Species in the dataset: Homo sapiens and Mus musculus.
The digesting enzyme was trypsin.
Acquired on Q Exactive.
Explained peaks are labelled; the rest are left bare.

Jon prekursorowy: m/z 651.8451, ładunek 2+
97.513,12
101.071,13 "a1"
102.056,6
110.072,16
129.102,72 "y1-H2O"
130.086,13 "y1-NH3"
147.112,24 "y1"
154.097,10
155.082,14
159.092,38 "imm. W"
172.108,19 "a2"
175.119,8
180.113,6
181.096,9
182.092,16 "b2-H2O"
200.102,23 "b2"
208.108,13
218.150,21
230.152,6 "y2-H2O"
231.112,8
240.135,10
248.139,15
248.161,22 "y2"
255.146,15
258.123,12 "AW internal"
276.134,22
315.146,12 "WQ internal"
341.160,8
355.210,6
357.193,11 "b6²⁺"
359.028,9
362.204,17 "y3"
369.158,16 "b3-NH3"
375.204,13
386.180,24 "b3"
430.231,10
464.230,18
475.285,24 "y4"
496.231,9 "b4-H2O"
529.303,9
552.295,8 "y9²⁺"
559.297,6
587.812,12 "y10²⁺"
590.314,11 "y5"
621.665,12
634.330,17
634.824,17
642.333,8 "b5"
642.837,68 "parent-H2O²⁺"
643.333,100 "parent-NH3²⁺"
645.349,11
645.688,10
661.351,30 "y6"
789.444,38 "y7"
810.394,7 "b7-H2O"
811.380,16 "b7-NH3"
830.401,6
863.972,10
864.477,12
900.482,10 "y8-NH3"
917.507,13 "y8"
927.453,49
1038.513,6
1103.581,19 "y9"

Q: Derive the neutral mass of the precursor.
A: Subtract 1.00728 from the m/z and multiply the result by 2: 1301.676 Da.

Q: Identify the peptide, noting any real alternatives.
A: QAWQKADINTK - 99%

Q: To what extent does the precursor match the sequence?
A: The calculated m/z is 651.8437, so the error is +2.2 ppm.

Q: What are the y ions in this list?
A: y1, y2, y3, y4, y5, y6, y7, y8, y9 and y10.

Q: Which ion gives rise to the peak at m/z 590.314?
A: The signal at m/z 590.314 corresponds to y5, namely the last 5 residues (DINTK), charge 1+.